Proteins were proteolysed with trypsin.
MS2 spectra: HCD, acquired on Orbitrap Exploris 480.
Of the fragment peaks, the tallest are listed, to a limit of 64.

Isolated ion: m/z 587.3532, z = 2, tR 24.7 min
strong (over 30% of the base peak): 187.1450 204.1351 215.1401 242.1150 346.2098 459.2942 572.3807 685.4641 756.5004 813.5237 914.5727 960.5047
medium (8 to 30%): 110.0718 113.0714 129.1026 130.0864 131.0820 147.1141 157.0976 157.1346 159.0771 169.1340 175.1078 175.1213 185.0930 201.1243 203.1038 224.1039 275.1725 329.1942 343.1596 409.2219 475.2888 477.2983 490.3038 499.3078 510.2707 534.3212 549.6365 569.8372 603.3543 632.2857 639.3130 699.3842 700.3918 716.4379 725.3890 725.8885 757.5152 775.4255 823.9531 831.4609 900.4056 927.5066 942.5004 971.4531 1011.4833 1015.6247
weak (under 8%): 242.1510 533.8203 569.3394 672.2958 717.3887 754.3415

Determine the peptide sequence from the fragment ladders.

Charge 2+ and m/z 587.3532 put the neutral mass of the precursor at 1172.692 Da.

From a start of water plus a proton (19.018), the y ions read from the C-terminal end:
y1 147.1141: +128.0963 = K
y2 204.1351: +57.0210 = G
y3 275.1725: +71.0374 = A
y4 346.2098: +71.0373 = A
y5 459.2942: +113.0844 = L/I
y6 572.3807: +113.0865 = L/I
y7 685.4641: +113.0834 = L/I
y8 756.5004: +71.0363 = A
y9 813.5237: +57.0233 = G
y10 914.5727: +101.0490 = T
y11 1015.6247: +101.0520 = T
Whole peptide (MH+) minus the last y ion: 158.07 = a gap (could be A + S, or G + T, in either order)

Combined: {158.07}TTGALLLAAGK. These steps give only the mass of each gap. Mass does not tell L from I, so L stands for either.

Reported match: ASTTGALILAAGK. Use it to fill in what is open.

158.07 = AS (calculated 158.069)
The whole peptide comes to 1172.676 Da, against 1172.692 measured.

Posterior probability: 90%
Annotated peaks: 129.10 y1-H2O, 130.09 y1-NH3, 131.08 a2, 147.11 y1, 159.08 b2, 175.11 internal TT-CO, 185.09 internal TT-H2O, 203.10 internal TT, 204.14 y2, 242.12 b3-H2O, 242.15 internal GAL, 275.17 y3, 343.16 b4-H2O, 346.21 y4, 459.29 y5, 499.31 y11-H2O++, 572.38 y6, 685.46 y7, 756.50 y8, 813.52 y9, 914.57 y10, 1015.62 y11
Probable co-eluting peptide: DIEREAADALHDKEDETAYR/4 at m/z 587.53, with 175.12 y1, 409.22 y3, 510.27 y4, 639.31 y5, 754.34 y6, 900.41 b8, 971.45 b9, 1011.48 y8